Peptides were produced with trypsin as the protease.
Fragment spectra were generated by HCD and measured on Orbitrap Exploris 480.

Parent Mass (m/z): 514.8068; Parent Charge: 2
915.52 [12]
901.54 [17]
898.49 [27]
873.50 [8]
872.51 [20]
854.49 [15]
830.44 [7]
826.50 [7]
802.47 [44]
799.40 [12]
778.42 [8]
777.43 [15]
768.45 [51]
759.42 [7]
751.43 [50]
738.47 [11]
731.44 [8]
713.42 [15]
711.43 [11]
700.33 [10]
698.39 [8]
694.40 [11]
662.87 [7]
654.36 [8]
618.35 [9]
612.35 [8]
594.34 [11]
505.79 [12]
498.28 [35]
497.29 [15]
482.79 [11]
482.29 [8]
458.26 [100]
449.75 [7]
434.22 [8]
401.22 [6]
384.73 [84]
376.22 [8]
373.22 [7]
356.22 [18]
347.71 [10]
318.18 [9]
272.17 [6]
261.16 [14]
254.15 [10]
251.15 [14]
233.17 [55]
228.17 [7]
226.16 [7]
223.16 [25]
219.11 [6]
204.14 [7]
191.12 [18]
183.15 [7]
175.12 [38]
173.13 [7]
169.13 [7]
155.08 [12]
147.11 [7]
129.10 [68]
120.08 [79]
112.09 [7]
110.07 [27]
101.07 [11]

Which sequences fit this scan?
IFGPVPSRR - high, 98%

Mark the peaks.
175.12: y1, 711.43: y6, 356.22: y6²⁺, 768.45: y7, 384.73: y7²⁺, 915.52: y8, 458.26: y8²⁺, 261.16: b2, 318.18: b3, 698.39: b7, 854.49: b8, 498.28: y4-NH3, 694.40: y6-NH3, 347.71: y6-NH3²⁺, 751.43: y7-NH3, 376.22: y7-NH3²⁺, 898.49: y8-NH3, 449.75: y8-NH3²⁺, 233.17: a2, 826.50: a8, 155.08: GP internal, 254.15: GPV internal, 401.22: FGPV internal, 112.09: imm R-NH3, 120.08: imm F
Probable co-eluting peptide: KVALALTEGK, 2+, precursor 515.32. Ions: 147.11: y1, 204.14: y2, 228.17: b2, 434.22: y4, 731.44: y7, 802.47: y8, 901.54: y9